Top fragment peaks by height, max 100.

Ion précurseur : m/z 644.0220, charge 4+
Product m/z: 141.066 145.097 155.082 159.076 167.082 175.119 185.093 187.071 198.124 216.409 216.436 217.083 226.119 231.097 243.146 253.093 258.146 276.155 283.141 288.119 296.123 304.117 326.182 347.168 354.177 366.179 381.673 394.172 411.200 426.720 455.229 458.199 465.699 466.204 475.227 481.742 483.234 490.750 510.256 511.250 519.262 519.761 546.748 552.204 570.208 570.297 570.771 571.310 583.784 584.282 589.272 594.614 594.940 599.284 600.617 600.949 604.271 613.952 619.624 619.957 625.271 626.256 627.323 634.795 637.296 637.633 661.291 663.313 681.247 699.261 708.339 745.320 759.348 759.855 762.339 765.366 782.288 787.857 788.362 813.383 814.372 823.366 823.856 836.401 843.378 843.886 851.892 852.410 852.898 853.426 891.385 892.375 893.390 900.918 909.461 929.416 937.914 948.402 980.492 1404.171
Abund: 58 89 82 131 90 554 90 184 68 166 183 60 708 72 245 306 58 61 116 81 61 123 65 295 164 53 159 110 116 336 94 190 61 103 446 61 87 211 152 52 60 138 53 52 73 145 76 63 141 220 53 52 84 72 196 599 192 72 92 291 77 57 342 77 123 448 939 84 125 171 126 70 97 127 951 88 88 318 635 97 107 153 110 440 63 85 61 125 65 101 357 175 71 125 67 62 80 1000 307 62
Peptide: DHSETETQTEEHTEQEKEEEK (prob. 90%)
Modifications: none
Matched intensity: 8%
Bonds covered: 6 of 20
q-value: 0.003
From protein: Optineurin (OPTN, Q3ZC32)
Position in protein: 264-284
Protein's organism: Bos taurus
Precursor neutral mass: 2572.059 Da
Residues the ladder does not order: D1-H2, E4-T5, T7-Q8, T9-E19, E20-K21
Peak assignments: 253.09: b2, 699.26: b6, 823.37: y13^2, 681.25: b6-H2O, 814.37: y13-H2O^2, 782.29: b7-H2O, 937.91: y15^2, 634.80: y10-H2O^2, 570.21: b5, 745.32: y18^3, 929.42: y15-NH3^2, 276.16: y2, 258.15: y2-H2O, 552.20: b5-H2O

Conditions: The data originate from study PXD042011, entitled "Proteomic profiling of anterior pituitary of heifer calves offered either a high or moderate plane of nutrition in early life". The sample was sourced from Bos taurus. The study asks how an enhanced plane of nutrition in early life affects the anterior pituitary proteome of heifer calves. Calves were fed a high or moderate plane of nutrition from 3 to 21 weeks of age. Anterior pituitary tissue was then harvested for label-free proteomics. The proteins had been digested by trypsin. The measurements used Q Exactive HF as the mass spectrometer and HCD for fragmentation.